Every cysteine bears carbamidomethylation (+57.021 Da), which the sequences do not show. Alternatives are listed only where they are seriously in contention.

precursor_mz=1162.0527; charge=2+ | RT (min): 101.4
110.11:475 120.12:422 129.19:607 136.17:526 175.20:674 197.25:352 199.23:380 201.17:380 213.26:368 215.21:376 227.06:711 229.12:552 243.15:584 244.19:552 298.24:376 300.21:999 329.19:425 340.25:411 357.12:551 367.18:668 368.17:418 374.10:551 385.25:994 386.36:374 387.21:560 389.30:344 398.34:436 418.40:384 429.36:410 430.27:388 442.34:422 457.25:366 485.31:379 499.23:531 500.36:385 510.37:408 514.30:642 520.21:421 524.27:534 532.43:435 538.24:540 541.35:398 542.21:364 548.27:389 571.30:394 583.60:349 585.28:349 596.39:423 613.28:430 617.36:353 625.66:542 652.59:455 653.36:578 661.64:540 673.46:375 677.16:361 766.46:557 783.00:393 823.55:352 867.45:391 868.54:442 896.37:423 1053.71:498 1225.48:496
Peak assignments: 175.20 = y1 +R, 538.24 = y4 +EYA, 653.36 = y5 +D, 766.46 = y6 +L, 867.45 = y7 +T, 1225.48 = y10 +GDW, 613.28 = y10++, 229.12 = b2 +LD, 300.21 = b3 +A, 201.17 = a2, 136.17 = immonium Y
Top candidate: LDALENSLELGDWTLDEYAR [0.99]
Mods: none
Elemental formula: C102H155N25O37
Calculated monoisotopic mass: 2322.1016 Da
Matched intensity: 20%
Bond coverage: 8 of 19
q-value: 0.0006
From protein: Uncharacterized protein (SPN3US_0119, G5DEL2)
Species: Salmonella phage
Observed mass: 2322.091 Da
Residues whose order the peaks leave open: L1-D2, L4-L10, G11-W13, E17-A19

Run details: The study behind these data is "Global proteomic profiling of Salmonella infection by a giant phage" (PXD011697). The sample comes from Salmonella phage SPN3US. Experimental condition: material: cells; medium: M9CA medium with glucose. Protease used: trypsin. The peptides were measured on Orbitrap Fusion Lumos. MS2 resolution: low (0.5 m/z tolerance).